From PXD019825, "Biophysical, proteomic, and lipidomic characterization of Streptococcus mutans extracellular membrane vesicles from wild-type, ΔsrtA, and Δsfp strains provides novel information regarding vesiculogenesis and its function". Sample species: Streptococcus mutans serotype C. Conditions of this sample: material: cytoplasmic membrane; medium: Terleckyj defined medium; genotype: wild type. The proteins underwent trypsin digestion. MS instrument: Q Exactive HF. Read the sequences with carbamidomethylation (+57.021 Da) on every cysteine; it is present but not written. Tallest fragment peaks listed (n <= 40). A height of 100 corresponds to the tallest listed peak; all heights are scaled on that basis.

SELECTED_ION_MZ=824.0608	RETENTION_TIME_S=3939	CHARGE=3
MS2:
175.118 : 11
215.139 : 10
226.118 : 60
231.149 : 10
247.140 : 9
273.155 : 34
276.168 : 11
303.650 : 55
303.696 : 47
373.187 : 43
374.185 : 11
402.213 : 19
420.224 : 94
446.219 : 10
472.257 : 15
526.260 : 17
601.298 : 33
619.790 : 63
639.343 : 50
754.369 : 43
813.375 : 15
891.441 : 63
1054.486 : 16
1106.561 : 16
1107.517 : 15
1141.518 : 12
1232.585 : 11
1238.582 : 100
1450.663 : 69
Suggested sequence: SGKFPQFVEPDPSYHDISYTR (99%)
PTMs: none
Elemental formula: C113H160N28O35
Calculated mass: 2469.1601 Da
Matched intensity: 80%
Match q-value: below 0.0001
Protein: O-acetylhomoserine aminocarboxypropyltransferase/cysteine synthase (IGS65_002430, A0AAX1K3H3)
Species: Streptococcus mutans
Precursor neutral mass: 2469.161 Da
Order not fixed by the main ion series: S1-K3, P5-E9, P10-D11, S18-Y19
Fragment matches:
mz,ion
175.118,y(1)
226.118,int PQ
273.155,b(3)
276.168,y(2)
373.187,int FPQ
402.213,b(4)-H2O
420.224,b(4)
446.219,y(7)++
472.257,int PQFV
526.260,y(4)
601.298,int PQFVE
619.790,y(10)++
639.343,y(5)
754.369,y(6)
891.441,y(7)
1054.486,y(8)
1141.518,y(9)
1232.585,b(11)
1238.582,y(10)
1450.663,y(12)